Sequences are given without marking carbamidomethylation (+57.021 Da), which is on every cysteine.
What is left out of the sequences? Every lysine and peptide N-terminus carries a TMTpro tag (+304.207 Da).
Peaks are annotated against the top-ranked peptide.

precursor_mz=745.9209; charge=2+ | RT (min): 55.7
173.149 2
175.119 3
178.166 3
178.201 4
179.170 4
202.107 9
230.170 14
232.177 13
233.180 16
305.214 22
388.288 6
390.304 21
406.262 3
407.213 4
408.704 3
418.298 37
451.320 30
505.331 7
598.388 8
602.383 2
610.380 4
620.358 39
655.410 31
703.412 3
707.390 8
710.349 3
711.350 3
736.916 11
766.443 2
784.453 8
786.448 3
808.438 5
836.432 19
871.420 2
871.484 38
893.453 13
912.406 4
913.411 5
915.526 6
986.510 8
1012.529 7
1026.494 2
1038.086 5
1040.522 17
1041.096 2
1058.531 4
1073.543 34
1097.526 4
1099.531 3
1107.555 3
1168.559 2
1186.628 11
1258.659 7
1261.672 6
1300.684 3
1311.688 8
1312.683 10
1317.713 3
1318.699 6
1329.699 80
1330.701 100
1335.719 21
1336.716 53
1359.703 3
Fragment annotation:
451.320,y(1)
598.388,y(2)
655.410,y(3)
784.453,y(4)
871.484,y(5)
986.510,y(6)
1073.543,y(7)
418.298,b(1)
505.331,b(2)
620.358,b(3)
707.390,b(4)
836.432,b(5)
893.453,b(6)
1040.522,b(7)
766.443,y(4)-18
390.304,a(1)
808.438,a(5)
1012.529,a(7)
736.916,prec-18^2+
305.214,whole tag
Candidate: ISDSEGFK
Confidence: 99%
Mods: only the fixed ones
Error: -0.1 ppm
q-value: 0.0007
Protein: Splicing factor, proline- and glutamine-rich (Sfpq, Q8VIJ6)
Protein's organism: Mus musculus
Observed mass: 1489.827 Da

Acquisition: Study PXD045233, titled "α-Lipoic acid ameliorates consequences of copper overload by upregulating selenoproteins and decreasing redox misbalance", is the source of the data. The sample under study is from Mus musculus. Cells lysed in RIPA buffer; proteins reduced, alkylated, TCA/acetone precipitated and digested; TMTpro labelling without fractionation; Orbitrap Fusion Lumos / Exploris 480 LC-MS/MS. The sample: strain: 3T3-L1; material: preadipocytes; method: TMTpro labelling, no fractionation. Proteins were cut into peptides with trypsin. Fragmentation: HCD.